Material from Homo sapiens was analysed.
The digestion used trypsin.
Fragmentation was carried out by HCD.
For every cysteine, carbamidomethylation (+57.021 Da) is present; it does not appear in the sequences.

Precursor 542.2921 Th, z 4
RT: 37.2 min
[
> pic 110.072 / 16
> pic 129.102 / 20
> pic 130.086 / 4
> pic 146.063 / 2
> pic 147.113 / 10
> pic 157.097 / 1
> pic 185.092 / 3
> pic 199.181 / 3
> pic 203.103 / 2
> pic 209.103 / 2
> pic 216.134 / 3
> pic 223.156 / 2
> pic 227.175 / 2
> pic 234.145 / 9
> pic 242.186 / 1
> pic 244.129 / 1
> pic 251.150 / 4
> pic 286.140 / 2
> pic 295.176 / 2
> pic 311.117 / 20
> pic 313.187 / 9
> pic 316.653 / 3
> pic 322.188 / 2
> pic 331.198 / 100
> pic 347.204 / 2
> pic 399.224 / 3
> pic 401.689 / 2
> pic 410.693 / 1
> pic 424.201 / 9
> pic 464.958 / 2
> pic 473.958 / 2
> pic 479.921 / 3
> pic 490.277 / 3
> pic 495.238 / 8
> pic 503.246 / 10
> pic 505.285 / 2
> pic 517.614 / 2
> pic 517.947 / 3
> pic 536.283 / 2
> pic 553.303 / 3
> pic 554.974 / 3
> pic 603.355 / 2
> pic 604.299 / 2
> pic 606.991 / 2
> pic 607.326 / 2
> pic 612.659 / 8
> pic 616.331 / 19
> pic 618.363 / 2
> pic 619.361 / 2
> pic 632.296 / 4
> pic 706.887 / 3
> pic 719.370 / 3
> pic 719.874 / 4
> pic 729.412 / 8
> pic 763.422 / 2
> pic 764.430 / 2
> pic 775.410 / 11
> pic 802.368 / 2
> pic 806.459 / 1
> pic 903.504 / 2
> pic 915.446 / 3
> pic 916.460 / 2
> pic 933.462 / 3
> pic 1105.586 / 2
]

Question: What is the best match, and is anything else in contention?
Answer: (+42.01)-MHLAHSTLKPAAHLIGDPSK [very high, 99%]

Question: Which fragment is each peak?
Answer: 110.072 (H immonium) | 129.102 (y1-H2O) | 130.086 (y1-NH3) | 146.063 (a1) | 147.113 (y1) | 157.097 (y3-H2O^2+) | 185.092 (internal PS) | 199.181 (internal LI-CO) | 209.103 (internal AH) | 216.134 (y2-H2O) | 223.156 (internal HL-CO) | 227.175 (internal LI) | 234.145 (y2) | 242.186 (internal LK) | 251.150 (internal HL) | 286.140 (internal IGD) | 311.117 (b2) | 313.187 (y3-H2O) | 316.653 (b5^2+) | 322.188 (internal HLA) | 331.198 (y3) | 399.224 (internal LIGD) | 401.689 (b7-H2O^2+) | 410.693 (b7^2+) | 424.201 (b3) | 479.921 (b13^3+) | 490.277 (internal PAAHL) | 495.238 (b4) | 503.246 (y5) | 517.614 (b14^3+) | 517.947 (b14^3+ isotope) | 553.303 (y11^2+) | 604.299 (a5) | 612.659 (b17^3+) | 616.331 (y6) | 632.296 (b5) | 719.370 (b13^2+) | 719.874 (b13^2+ isotope) | 729.412 (y7) | 802.368 (b7-H2O) | 915.446 (b8-H2O) | 933.462 (b8)

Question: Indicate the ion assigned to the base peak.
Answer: The ion observed at m/z 331.198 is y3. It represents the last 3 residues (PSK), charge 1+.

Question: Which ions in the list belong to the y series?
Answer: y1, y2, y3, y5, y6, y7 and y11.

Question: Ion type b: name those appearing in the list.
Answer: b2, b3, b4, b5, b7, b8, b13, b14 and b17.